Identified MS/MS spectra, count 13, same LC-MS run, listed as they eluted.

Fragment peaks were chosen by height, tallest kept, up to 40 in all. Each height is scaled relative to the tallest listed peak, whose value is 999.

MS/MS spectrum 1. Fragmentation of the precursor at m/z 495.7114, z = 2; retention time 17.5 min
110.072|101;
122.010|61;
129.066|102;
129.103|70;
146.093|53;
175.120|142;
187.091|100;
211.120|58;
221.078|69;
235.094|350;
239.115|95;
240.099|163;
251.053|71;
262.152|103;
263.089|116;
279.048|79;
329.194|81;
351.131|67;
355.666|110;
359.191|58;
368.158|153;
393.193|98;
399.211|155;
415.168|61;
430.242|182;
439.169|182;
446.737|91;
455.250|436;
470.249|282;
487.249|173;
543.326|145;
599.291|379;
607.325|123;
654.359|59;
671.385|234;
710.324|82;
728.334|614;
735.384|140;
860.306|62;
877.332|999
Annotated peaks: 175.120 = y1+ +R; 262.152 = y2+ +S; 399.211 = y3+ +H; 470.249 = y4+ +A; 599.291 = y5+ +E; 728.334 = y6+ +E; 877.332 = y7+ +C[+45.9877]; 439.169 = y7++; 263.089 = b2+ +IC[+45.9877]; 710.324 = y6-H2O+; 355.666 = y6-H2O++; 860.306 = y7-NH3+; 235.094 = a2+; 251.053 = internal C[+45.9877]E-CO; 279.048 = internal C[+45.9877]E; 110.072 = H immonium
Rank 1: IC[+45.9877]EEAHSR [probable]

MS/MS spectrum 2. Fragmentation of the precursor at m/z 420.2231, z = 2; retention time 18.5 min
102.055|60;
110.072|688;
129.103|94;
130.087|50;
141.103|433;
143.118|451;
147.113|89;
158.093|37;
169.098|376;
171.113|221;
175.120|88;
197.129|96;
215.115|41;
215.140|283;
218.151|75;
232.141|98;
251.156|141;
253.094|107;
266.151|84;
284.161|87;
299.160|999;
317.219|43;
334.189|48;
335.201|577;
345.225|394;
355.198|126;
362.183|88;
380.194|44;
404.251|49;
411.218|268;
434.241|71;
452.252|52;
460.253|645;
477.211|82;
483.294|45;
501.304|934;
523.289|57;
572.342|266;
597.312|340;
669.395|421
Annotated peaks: 175.120 = y1+ +R; 232.141 = y2+ +G; 345.225 = y3+ +L; 460.253 = y4+ +D; 597.312 = y5+ +H; 299.160 = y5++; 380.194 = b3+ +ELH; 158.093 = y1-NH3+; 215.115 = y2-NH3+; 362.183 = b3-H2O+; 477.211 = b4-H2O+; 102.055 = a1+; 215.140 = a2+; 411.218 = precursor-H2O++; 253.094 = internal HD; 110.072 = H immonium
Rank 1: ELHDLGR [secure]
Likely co-fragmented peptide: VAPAPSVAK, 2+, precursor 420.25. Ions: 147.113 = y1+; 171.113 = b2+; 218.151 = y2+; 317.219 = y3+; 404.251 = y4+; 501.304 = y5+; 523.289 = b6+; 572.342 = y6+; 669.395 = y7+

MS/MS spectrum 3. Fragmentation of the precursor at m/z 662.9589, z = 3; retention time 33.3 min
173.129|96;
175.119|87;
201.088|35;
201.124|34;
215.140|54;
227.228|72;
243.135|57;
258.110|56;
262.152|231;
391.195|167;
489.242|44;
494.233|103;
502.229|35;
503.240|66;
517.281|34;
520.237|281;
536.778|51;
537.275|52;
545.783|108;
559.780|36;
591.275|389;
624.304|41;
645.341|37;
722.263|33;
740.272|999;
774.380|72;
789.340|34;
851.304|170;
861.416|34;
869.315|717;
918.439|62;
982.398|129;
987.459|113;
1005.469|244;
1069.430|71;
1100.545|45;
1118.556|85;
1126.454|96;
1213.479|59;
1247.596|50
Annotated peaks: 175.119 = y1+ +R; 262.152 = y2+ +S; 391.195 = y3+ +E; 520.237 = y4+ +E; 591.275 = y5+ +A; 740.272 = y6+ +C[+45.9877]; 869.315 = y7+ +E; 982.398 = y8+ +L; 1069.430 = y9+ +S; 1126.454 = y10+ +G; 1213.479 = y11+ +S; 517.281 = b4+; 645.341 = b5+ +Q; 774.380 = b6+ +E; 861.416 = b7+ +S; 918.439 = b8+ +G; 1005.469 = b9+ +S; 503.240 = b9++; 1118.556 = b10+ +L; 559.780 = b10++; 1247.596 = b11+ +E; 624.304 = b11++; 502.229 = y4-H2O+; 722.263 = y6-H2O+; 851.304 = y7-H2O+; 987.459 = b9-H2O+; 494.233 = b9-H2O++; 1100.545 = b10-H2O+; 173.129 = internal SL-CO; 201.088 = internal AE; 201.124 = internal SL; 215.140 = internal LE-CO; 243.135 = internal LE; 258.110 = internal EQ
Rank 1: KKMEQESGSLEC[+45.9877]AEESR [probable]

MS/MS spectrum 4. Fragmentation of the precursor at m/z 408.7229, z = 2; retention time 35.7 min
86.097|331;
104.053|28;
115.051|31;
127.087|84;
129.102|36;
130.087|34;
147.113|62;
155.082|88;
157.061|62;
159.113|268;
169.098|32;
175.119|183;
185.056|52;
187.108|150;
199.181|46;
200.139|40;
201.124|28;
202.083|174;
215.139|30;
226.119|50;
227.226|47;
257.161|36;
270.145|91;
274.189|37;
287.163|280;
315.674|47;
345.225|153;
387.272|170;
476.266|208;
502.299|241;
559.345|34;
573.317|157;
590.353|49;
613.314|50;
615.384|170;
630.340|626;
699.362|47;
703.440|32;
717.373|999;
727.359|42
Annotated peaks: 175.119 = y1+ +R; 345.225 = y3+ +GI; 476.266 = y4+ +M; 573.317 = y5+ +P; 287.163 = y5++; 630.340 = y6+ +G; 315.674 = y6++; 717.373 = y7+ +S; 187.108 = b2+ +VS; 613.314 = y6-NH3+; 699.362 = y7-H2O+; 169.098 = b2-H2O+; 226.119 = b3-H2O+; 159.113 = a2+; 127.087 = internal GP-CO; 155.082 = internal GP; 86.097 = L/I immonium; 104.053 = M immonium
Rank 1: VSGPMGIR [secure]

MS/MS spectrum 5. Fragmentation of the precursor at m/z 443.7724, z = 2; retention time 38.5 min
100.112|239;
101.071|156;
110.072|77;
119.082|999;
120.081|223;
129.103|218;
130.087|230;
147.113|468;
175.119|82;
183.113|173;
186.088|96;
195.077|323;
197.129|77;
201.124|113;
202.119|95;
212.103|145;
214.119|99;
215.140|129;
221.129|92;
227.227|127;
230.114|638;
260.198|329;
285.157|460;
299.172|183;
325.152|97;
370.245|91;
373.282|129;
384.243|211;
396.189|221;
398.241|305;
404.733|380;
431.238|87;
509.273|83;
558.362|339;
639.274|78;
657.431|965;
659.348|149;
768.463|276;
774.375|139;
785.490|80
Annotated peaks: 147.113 = y1+ +K; 260.198 = y2+ +I; 373.282 = y3+ +L; 558.362 = y5+ +NA; 657.431 = y6+ +V; 785.490 = y7+ +Q; 230.114 = b2+ +TQ; 129.103 = y1-H2O+; 130.087 = y1-NH3+; 768.463 = y7-NH3+; 212.103 = b2-H2O+; 202.119 = a2+; 285.157 = internal VNA; 299.172 = internal NAL; 398.241 = internal VNAL; 101.071 = Q immonium
Rank 1: TQVNALIK [secure]

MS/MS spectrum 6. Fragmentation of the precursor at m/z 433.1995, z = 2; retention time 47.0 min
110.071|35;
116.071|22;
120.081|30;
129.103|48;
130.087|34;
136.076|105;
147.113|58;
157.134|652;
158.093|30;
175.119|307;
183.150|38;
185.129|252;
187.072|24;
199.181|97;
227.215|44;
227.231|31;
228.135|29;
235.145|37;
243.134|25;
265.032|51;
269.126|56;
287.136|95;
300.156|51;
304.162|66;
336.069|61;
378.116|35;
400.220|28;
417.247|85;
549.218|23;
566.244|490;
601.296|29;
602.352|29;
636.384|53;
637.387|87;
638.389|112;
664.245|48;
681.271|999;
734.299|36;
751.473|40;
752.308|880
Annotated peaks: 175.119 = y1+ +R; 304.162 = y2+ +E; 417.247 = y3+ +I; 566.244 = y4+ +C[+45.9877]; 681.271 = y5+ +D; 752.308 = y6+ +A; 185.129 = b2+ +LA; 300.156 = b3+ +D; 158.093 = y1-NH3+; 287.136 = y2-NH3+; 400.220 = y3-NH3+; 549.218 = y4-NH3+; 664.245 = y5-NH3+; 734.299 = y6-H2O+; 157.134 = a2+; 187.072 = internal AD; 243.134 = internal IE; 265.032 = internal DC[+45.9877]; 336.069 = internal ADC[+45.9877]; 378.116 = internal DC[+45.9877]I
Rank 1: LADC[+45.9877]IER [probable]

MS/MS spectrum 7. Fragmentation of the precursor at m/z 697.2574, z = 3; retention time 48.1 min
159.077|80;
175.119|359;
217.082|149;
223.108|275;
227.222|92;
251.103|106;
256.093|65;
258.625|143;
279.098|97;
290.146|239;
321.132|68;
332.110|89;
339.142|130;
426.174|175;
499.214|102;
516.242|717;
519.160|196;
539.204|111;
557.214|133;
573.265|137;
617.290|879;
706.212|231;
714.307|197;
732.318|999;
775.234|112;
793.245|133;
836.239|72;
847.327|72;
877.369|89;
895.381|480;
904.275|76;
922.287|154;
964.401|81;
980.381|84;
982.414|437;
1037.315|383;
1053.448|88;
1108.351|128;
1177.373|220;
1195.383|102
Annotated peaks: 175.119 = y1+ +R; 290.146 = y2+ +D; 516.242 = y4+ +PE; 258.625 = y4++; 617.290 = y5+ +T; 732.318 = y6+ +D; 895.381 = y7+ +Y; 982.414 = y8+ +S; 1053.448 = y9+ +A; 339.142 = b3+ +NSH; 426.174 = b4+ +S; 557.214 = b5+ +M; 706.212 = b6+ +C[+45.9877]; 793.245 = b7+ +S; 922.287 = b8+ +E; 1037.315 = b9+ +D; 519.160 = b9++; 1108.351 = b10+ +A; 1195.383 = b11+ +S; 499.214 = y4-NH3+; 714.307 = y6-H2O+; 877.369 = y7-H2O+; 964.401 = y8-H2O+; 321.132 = b3-H2O+; 539.204 = b5-H2O+; 775.234 = b7-H2O+; 904.275 = b8-H2O+; 1177.373 = b11-H2O+; 159.077 = internal AS; 217.082 = internal SE; 223.108 = internal SY-CO; 251.103 = internal SY; 279.098 = internal YD; 332.110 = internal SED
Rank 1: NSHSMC[+45.9877]SEDASYDTPEDR [probable]

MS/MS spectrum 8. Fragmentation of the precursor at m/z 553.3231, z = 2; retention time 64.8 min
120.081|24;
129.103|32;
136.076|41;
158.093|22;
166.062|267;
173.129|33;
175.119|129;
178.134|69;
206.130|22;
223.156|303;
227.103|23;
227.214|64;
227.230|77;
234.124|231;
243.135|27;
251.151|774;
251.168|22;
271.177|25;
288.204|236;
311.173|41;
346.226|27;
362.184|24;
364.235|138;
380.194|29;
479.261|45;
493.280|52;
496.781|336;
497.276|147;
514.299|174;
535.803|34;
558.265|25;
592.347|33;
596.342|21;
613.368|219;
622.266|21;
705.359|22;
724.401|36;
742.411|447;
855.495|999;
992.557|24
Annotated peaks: 175.119 = y1+ +R; 288.204 = y2+ +L; 514.299 = y4+ +PE; 613.368 = y5+ +V; 742.411 = y6+ +E; 855.495 = y7+ +L; 992.557 = y8+ +H; 496.781 = y8++; 251.151 = b2+ +LH; 364.235 = b3+ +L; 493.280 = b4+ +E; 592.347 = b5+ +V; 158.093 = y1-NH3+; 271.177 = y2-NH3+; 497.276 = y4-NH3+; 596.342 = y5-NH3+; 724.401 = y6-H2O+; 346.226 = b3-H2O+; 223.156 = a2+; 227.103 = internal PE; 243.135 = internal LE; 362.184 = internal HLE-H2O; 380.194 = internal HLE; 479.261 = internal HLEV
Rank 1: LHLEVPELR [secure]

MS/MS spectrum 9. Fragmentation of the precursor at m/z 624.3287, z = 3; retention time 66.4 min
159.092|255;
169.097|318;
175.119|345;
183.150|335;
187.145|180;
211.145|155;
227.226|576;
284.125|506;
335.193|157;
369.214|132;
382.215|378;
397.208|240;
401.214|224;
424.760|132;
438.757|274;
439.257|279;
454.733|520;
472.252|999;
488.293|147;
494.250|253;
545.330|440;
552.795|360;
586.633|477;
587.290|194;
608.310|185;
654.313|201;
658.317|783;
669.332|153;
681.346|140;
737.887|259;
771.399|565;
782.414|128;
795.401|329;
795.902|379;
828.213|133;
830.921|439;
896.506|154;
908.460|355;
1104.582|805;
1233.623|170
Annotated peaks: 175.119 = y1+ +R; 401.214 = y3+ +PE; 472.252 = y4+ +A; 658.317 = y6+ +AD; 771.399 = y7+ +L; 908.460 = y8+ +H; 454.733 = y8++; 1104.582 = y10+ +PV; 552.795 = y10++; 1233.623 = y11+ +E; 681.346 = y12++ +Q; 737.887 = y13++ +L; 795.401 = y14++ +D; 830.921 = y15++ +A; 586.633 = y16+++ +P; 211.145 = b2+ +LP; 397.208 = b4+ +AD; 608.310 = y11-H2O++; 183.150 = a2+; 369.214 = a4+; 169.097 = internal PA; 284.125 = internal PAD; 654.313 = internal PADLQE; 795.902 = y14++ isotope
Rank 1: LPADLQEPVHLADAPER [secure]

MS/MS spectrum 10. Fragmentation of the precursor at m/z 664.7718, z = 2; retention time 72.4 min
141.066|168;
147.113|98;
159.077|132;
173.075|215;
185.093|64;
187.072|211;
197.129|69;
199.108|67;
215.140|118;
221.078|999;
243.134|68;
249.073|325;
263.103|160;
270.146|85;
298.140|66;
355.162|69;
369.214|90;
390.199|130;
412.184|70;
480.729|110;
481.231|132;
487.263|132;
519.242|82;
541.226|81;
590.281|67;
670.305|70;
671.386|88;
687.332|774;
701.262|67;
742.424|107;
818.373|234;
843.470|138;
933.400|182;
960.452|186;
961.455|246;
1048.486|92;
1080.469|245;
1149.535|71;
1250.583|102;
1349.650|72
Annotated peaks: 147.113 = y1+ +K; 390.199 = y3+ +NE; 519.242 = y4+ +E; 590.281 = y5+ +A; 687.332 = y6+ +P; 818.373 = y7+ +M; 933.400 = y8+ +D; 1080.469 = y9+ +F; 249.073 = b2+ +C[+45.9877]V; 670.305 = y6-NH3+; 221.078 = a2+; 263.103 = internal FD; 298.140 = internal PAE; 412.184 = internal PAEN; 541.226 = internal PAENE
Rank 1: C[+45.9877]VFDMPAENEK [probable]

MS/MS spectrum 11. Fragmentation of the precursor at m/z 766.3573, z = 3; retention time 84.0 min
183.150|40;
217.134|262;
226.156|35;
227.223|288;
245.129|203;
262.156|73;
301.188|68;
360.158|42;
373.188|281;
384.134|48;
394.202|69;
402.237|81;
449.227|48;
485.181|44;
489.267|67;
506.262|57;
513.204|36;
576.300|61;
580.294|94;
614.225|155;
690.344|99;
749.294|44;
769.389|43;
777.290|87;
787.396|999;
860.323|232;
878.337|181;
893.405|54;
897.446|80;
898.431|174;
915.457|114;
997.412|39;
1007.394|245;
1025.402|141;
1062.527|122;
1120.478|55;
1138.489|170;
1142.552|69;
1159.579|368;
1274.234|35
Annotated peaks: 301.188 = y3+ +GPK; 402.237 = y4+ +T; 489.267 = y5+ +S; 576.300 = y6+ +S; 690.344 = y7+ +N; 787.396 = y8+ +P; 394.202 = y8++; 915.457 = y9+ +Q; 1062.527 = y10+ +F; 1159.579 = y11+ +P; 580.294 = y11++; 384.134 = b3+ +MDH; 485.181 = b4+ +T; 614.225 = b5+ +E; 777.290 = b6+ +Y; 878.337 = b7+ +T; 1025.402 = b8+ +F; 513.204 = b8++; 1138.489 = b9+ +L; 226.156 = y2-H2O+; 769.389 = y8-H2O+; 897.446 = y9-H2O+; 898.431 = y9-NH3+; 449.227 = y9-H2O++; 1142.552 = y11-NH3+; 860.323 = b7-H2O+; 1007.394 = b8-H2O+; 1120.478 = b9-H2O+; 749.294 = a6+; 997.412 = a8+; 217.134 = internal PF-CO; 245.129 = internal PF; 373.188 = internal PFQ
Rank 1: MDHTEYTFLPFQPNSSTGPK [secure]

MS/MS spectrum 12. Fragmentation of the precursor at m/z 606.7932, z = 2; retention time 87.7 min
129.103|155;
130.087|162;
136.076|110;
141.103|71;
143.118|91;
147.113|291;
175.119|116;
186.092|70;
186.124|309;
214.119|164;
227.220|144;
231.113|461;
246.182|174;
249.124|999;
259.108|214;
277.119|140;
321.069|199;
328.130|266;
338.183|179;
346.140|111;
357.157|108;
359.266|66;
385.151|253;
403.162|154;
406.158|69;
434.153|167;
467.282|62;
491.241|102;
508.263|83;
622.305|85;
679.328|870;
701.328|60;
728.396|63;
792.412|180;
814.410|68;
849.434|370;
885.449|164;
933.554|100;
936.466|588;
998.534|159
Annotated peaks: 147.113 = y1+ +K; 246.182 = y2+ +V; 359.266 = y3+ +L; 508.263 = y4+ +C[+45.9877]; 622.305 = y5+ +N; 679.328 = y6+ +G; 792.412 = y7+ +L; 849.434 = y8+ +G; 936.466 = y9+ +S; 277.119 = b2+ +EF; 129.103 = y1-H2O+; 130.087 = y1-NH3+; 491.241 = y4-NH3+; 259.108 = b2-H2O+; 346.140 = b3-H2O+; 403.162 = b4-H2O+; 249.124 = a2+; 321.069 = internal GNC[+45.9877]; 434.153 = internal LGNC[+45.9877]
Rank 1: EFSGLGNC[+45.9877]LVK [probable]

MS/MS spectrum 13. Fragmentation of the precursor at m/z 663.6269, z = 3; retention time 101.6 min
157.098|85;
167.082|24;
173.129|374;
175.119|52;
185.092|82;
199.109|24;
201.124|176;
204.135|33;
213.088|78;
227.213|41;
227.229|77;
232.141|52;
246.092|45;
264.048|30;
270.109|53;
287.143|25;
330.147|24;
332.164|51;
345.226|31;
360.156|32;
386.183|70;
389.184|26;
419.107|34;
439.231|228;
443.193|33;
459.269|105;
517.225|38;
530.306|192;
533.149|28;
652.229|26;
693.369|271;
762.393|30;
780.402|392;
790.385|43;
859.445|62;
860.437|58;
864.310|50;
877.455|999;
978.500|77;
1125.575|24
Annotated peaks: 175.119 = y1+ +R; 232.141 = y2+ +G; 345.226 = y3+ +L; 459.269 = y4+ +N; 530.306 = y5+ +A; 693.369 = y6+ +Y; 780.402 = y7+ +S; 877.455 = y8+ +P; 439.231 = y8++; 978.500 = y9+ +T; 1125.575 = y10+ +F; 201.124 = b2+ +SL; 332.164 = b3+ +M; 652.229 = b6+ +NC[+45.9877]G; 864.310 = b8+ +PD; 762.393 = y7-H2O+; 859.445 = y8-H2O+; 860.437 = y8-NH3+; 173.129 = a2+; 157.098 = internal PS-CO; 167.082 = internal PS-H2O; 185.092 = internal PS; 199.109 = internal TP; 213.088 = internal PD; 246.092 = internal MN; 264.048 = internal NC[+45.9877]; 270.109 = internal GPD; 360.156 = internal PDF; 419.107 = internal C[+45.9877]GPD
Rank 1: SLMNC[+45.9877]GPDFTPSYANLGR [probable]

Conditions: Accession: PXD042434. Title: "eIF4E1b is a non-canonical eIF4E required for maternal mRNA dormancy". The sample derives from Danio rerio. Digestion: trypsin. Acquired with HCD fragmentation.